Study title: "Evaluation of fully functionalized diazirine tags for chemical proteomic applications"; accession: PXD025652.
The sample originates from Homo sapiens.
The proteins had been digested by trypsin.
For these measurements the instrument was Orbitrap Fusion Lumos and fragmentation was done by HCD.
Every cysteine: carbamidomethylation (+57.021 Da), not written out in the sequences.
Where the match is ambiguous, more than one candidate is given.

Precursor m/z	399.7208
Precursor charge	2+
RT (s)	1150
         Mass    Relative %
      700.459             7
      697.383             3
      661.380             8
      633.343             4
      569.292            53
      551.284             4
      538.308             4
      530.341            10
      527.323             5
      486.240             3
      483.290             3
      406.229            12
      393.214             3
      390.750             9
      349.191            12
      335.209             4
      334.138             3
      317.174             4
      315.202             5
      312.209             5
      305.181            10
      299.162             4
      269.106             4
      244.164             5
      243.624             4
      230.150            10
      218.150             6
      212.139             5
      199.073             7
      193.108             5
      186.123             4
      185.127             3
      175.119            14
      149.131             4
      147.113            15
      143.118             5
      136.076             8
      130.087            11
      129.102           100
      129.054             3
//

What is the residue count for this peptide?
The peptide has 7 residues.

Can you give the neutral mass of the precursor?
M = (m/z − 1.00728) × 2 = 797.427 Da.

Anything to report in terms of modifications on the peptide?
The answer is no.

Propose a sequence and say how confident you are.
TKYTSAK, probability 99%

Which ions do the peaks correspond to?
y1-H2O = 129.102, y1-NH3 = 130.087, immonium Y = 136.076, y1 = 147.113, b2-H2O = 212.139, y2 = 218.150, b2 = 230.150, y3 = 305.181, b3 = 393.214, y4 = 406.229, y5-H2O = 551.284, y5 = 569.292, y6 = 697.383

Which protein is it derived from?
Histone H2B type 1-J (H2BC11, P06899), residues 120 to 126 (other genes whose proteins hold it: 2).

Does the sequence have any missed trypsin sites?
n = 1; after K2.